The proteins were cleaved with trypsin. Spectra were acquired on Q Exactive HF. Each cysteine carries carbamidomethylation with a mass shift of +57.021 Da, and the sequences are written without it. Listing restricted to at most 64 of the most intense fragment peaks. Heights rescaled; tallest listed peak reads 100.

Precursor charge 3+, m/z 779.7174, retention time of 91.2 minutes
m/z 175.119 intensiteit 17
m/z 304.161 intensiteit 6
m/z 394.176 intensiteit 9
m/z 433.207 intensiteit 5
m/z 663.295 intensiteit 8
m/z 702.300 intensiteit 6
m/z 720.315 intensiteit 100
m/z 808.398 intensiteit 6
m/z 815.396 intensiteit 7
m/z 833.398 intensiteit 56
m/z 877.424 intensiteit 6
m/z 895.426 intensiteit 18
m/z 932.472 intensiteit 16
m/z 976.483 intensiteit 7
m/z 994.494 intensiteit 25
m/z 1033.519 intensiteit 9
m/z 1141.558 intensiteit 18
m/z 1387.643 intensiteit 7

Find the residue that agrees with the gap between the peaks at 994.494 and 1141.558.
The residue matching the gap of 147.064 is phenylalanine (F), residue mass 147.068.

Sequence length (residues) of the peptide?
Number of residues: 21.

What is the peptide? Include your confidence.
VSGDLQHASVFYTVLGTEEER
Posterior probability: 99%

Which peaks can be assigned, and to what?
[(175.119, "y1"), (304.161, "y2"), (433.207, "y3"), (663.295, "y5"), (702.300, "y6-H2O"), (720.315, "y6"), (808.398, "b8"), (815.396, "y7-H2O"), (833.398, "y7"), (877.424, "b9-H2O"), (895.426, "b9"), (932.472, "y8"), (976.483, "b10-H2O"), (994.494, "b10"), (1033.519, "y9"), (1141.558, "b11")]